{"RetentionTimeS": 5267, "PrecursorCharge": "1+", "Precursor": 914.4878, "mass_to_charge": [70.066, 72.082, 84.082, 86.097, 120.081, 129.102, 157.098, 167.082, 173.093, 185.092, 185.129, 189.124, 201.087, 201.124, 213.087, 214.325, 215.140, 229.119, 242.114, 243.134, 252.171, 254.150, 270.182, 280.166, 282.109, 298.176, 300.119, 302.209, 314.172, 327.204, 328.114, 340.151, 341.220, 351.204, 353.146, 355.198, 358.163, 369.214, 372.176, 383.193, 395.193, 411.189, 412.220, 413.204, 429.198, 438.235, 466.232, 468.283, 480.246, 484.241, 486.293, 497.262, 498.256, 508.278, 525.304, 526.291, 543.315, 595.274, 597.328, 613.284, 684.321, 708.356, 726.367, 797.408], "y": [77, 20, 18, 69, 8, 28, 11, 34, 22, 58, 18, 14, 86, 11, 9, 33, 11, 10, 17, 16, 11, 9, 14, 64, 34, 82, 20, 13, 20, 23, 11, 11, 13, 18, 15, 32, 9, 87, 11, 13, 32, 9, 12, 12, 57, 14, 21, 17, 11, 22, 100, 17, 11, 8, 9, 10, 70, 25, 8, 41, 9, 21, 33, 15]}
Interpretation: AELDPSIAV (99%)
PTMs: none; Elemental formula: C40H67N9O15; Matched intensity: 58%; Backbone bonds with an ion: 6 of 8
Assigned peaks:
* 70.066 = imm(P)
* 72.082 = imm(V)
* 86.097 = imm(L/I)
* 173.093 = a2
* 189.124 = y2
* 201.087 = b2
* 280.166 = int. PSI-H2O
* 282.109 = int. DPS-H2O
* 298.176 = int. PSI
* 300.119 = int. DPS
* 302.209 = y3
* 314.172 = b3
* 340.151 = int. ELD-H2O
* 358.163 = int. ELD
* 369.214 = int. PSIA
* 411.189 = b4-H2O
* 413.204 = int. LDPS
* 429.198 = b4
* 468.283 = y5-H2O
* 486.293 = y5
* 595.274 = b6-H2O
* 613.284 = b6
* 708.356 = b7-H2O
* 726.367 = b7
* 797.408 = b8

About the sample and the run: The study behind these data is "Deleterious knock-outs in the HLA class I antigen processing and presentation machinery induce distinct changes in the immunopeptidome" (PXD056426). Sample species: Homo sapiens. Sample details: strain: HAP1; material: cultured cells; extract: HLA class I immunopeptides (W6/32 immunoprecipitation). No protease step here; the peptides were measured undigested. Acquisition details: instrument Q Exactive HF, fragmentation HCD.